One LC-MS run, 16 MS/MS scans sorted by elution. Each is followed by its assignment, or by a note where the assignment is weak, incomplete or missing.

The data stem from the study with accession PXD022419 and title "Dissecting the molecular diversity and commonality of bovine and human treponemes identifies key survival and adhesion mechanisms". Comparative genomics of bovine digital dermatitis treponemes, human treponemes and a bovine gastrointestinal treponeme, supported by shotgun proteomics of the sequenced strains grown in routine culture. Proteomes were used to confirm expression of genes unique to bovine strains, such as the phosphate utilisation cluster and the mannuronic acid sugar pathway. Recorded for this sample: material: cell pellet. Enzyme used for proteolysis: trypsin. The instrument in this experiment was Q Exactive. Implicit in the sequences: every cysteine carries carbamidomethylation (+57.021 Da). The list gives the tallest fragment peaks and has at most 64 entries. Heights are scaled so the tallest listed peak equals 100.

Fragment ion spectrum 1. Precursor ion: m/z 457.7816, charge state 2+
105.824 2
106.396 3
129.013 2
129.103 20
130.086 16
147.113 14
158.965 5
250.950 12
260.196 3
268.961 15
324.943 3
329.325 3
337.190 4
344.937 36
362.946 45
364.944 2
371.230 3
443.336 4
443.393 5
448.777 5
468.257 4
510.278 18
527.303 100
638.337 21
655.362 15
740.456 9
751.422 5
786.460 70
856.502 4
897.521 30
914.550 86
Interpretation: KQQRNIK 0.40 or RRVDQLK 0.25 or none of these 0.35
Different peptides fit this precursor.
Assignments (top candidate):
y1-H2O+: 129.103
y1-NH3+: 130.086
y1+: 147.113
y2+: 260.196
prec-H2O++: 448.777
b5-NH3+: 638.337
b5+: 655.362
b6-NH3+: 751.422
y6+: 786.460
prec+: 914.550

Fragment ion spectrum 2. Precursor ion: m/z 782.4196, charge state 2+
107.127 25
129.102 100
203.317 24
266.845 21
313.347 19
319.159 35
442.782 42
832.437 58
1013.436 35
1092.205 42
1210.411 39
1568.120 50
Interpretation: no peptide assigned

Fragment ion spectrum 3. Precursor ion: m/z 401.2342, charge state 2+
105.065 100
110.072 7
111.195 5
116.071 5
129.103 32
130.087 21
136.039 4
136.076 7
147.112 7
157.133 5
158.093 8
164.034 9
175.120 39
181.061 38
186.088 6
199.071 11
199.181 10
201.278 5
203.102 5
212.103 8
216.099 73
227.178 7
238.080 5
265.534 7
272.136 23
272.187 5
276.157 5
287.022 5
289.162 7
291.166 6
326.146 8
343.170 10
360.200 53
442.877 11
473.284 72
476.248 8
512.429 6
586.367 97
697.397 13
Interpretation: SQLLANR 0.90
Share of listed intensity explained: 57%
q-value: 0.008
Assignments:
y1-NH3+: 158.093
y1+: 175.120
AN internal: 186.088
b2-NH3+: 199.071
LL-CO internal: 199.181
b2+: 216.099
LL internal: 227.178
y2-NH3+: 272.136
y2+: 289.162
y3-NH3+: 343.170
y3+: 360.200
y4+: 473.284
y5+: 586.367
y6-NH3+: 697.397

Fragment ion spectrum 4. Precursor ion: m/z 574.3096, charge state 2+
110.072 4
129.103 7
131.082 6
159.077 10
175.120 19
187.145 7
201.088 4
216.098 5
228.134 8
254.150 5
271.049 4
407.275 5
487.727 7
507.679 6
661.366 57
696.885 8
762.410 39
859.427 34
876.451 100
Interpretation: GTINTGNTLTR 0.95
Share of listed intensity explained: 84%
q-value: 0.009
Assignments:
a2+: 131.082
b2+: 159.077
y1+: 175.120
NT internal: 216.098
IN internal: 228.134
b3-H2O+: 254.150
y6+: 661.366
y7+: 762.410
y8-NH3+: 859.427
y8+: 876.451

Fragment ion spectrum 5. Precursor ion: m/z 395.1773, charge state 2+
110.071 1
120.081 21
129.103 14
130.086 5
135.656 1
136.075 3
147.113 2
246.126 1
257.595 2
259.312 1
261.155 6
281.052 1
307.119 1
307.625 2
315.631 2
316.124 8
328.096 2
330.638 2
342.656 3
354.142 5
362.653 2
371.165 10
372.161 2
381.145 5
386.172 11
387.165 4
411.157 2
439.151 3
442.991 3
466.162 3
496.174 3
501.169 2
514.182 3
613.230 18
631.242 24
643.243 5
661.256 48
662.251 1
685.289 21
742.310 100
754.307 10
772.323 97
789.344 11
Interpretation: no peptide assigned

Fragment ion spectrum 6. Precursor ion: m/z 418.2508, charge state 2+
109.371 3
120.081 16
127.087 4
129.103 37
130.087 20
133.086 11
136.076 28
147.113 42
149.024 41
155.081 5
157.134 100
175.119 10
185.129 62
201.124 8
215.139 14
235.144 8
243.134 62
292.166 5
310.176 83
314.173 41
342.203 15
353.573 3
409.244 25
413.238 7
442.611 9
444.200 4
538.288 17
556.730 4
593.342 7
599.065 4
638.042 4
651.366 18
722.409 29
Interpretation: IEAIVYK 0.90
Share of listed intensity explained: 75%
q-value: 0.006
Assignments:
y1-H2O+: 129.103
y1-NH3+: 130.087
Y immonium: 136.076
y1+: 147.113
AI-CO internal: 157.134
AI internal: 185.129
a2+: 215.139
b2+: 243.134
y2-H2O+: 292.166
y2+: 310.176
b3+: 314.173
y3+: 409.244
EAIV internal: 413.238
y6+: 722.409

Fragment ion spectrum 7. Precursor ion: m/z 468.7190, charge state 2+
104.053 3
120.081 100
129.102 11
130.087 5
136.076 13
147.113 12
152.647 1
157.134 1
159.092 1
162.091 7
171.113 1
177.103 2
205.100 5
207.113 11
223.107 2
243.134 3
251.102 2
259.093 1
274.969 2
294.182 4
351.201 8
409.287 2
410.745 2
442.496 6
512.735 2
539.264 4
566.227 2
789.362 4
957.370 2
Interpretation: FSYGMGFK 0.90
Share of listed intensity explained: 82%
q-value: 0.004
Assignments:
M immonium: 104.053
F immonium: 120.081
y1-H2O+: 129.102
y1-NH3+: 130.087
Y immonium: 136.076
y1+: 147.113
a2+: 207.113
SY-CO internal: 223.107
SY internal: 251.102
y2+: 294.182
y3+: 351.201
y5+: 539.264
y7+: 789.362

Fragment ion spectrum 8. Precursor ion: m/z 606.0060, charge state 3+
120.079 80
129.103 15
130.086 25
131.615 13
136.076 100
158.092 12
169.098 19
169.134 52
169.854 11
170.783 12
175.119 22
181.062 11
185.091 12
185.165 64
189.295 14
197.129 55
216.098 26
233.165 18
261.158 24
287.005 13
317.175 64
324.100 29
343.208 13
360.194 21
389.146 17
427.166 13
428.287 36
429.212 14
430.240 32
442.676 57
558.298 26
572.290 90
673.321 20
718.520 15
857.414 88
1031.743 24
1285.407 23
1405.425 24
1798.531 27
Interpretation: unassigned

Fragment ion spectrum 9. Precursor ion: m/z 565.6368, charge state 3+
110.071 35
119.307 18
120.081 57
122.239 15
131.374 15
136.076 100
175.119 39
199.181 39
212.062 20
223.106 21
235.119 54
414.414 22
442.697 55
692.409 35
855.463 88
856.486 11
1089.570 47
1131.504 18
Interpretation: LIESYPHYGIFLSR 0.80 or none of these 0.20
Assignments:
H immonium: 110.071
F immonium: 120.081
Y immonium: 136.076
y1+: 175.119
a2+: 199.181
PH internal: 235.119
y6+: 692.409
y7+: 855.463
y9+: 1089.570

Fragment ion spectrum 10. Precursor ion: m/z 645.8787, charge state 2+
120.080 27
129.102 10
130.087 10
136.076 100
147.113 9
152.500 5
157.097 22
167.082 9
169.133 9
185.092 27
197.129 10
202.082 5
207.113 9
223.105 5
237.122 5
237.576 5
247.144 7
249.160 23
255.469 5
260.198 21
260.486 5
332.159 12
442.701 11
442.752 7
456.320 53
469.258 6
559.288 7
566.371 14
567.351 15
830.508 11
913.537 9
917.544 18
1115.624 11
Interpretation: LYPSFVQPVLK 0.95
Share of listed intensity explained: 79%
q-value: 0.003
Assignments:
F immonium: 120.080
y1-H2O+: 129.102
y1-NH3+: 130.087
Y immonium: 136.076
y1+: 147.113
PS-CO internal: 157.097
PS-H2O internal: 167.082
PV-CO internal: 169.133
PS internal: 185.092
PV internal: 197.129
FV internal: 247.144
a2+: 249.160
y2+: 260.198
PSF internal: 332.159
y4+: 456.320
PSFVQ internal: 559.288
y5-NH3+: 567.351
y7+: 830.508
y8+: 917.544

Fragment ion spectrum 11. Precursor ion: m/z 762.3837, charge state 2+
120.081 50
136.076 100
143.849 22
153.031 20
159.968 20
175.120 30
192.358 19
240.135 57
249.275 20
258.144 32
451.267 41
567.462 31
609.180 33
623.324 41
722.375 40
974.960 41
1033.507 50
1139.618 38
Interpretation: ASVAYFYVGDIYR 0.85 or none of these 0.15
Share of listed intensity explained: 57%
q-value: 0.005
Assignments:
F immonium: 120.081
Y immonium: 136.076
y1+: 175.120
b3-H2O+: 240.135
b3+: 258.144
y3+: 451.267
y5+: 623.324
y6+: 722.375

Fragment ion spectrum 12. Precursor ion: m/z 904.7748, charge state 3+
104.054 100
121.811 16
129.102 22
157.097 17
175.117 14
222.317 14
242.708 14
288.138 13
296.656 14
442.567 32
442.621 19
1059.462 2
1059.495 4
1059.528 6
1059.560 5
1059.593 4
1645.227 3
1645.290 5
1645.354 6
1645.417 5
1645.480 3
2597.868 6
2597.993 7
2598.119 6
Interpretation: unidentified

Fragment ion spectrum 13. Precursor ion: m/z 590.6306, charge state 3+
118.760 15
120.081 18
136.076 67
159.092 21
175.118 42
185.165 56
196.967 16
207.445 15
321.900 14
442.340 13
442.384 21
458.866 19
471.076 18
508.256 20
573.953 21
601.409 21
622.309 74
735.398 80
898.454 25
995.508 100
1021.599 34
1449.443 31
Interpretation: VLSSICDPYLNWFR 0.90
Share of listed intensity explained: 65%
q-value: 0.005
Assignments:
F immonium: 120.081
Y immonium: 136.076
W immonium: 159.092
y1+: 175.118
a2+: 185.165
y4+: 622.309
y5+: 735.398
y6+: 898.454
y7+: 995.508

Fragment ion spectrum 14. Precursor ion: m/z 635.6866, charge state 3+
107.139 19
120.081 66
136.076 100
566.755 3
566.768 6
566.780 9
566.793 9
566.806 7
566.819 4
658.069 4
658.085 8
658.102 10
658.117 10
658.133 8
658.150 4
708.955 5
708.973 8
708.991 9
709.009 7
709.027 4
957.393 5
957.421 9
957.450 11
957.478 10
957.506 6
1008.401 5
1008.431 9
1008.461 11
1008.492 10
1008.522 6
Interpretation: unassigned

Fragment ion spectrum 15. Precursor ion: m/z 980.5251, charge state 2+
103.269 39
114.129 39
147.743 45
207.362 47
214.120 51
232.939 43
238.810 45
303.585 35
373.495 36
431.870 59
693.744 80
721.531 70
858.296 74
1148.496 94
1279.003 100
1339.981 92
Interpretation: no confident match

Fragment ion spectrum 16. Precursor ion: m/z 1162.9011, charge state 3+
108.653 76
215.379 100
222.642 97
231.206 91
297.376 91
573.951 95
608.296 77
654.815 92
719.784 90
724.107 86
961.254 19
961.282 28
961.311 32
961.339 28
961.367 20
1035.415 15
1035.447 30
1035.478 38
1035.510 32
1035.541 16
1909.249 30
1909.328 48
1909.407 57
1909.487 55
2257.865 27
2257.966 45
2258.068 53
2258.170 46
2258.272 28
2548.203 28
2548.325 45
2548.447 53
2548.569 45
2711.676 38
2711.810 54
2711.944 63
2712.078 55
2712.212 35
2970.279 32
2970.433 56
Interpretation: unknown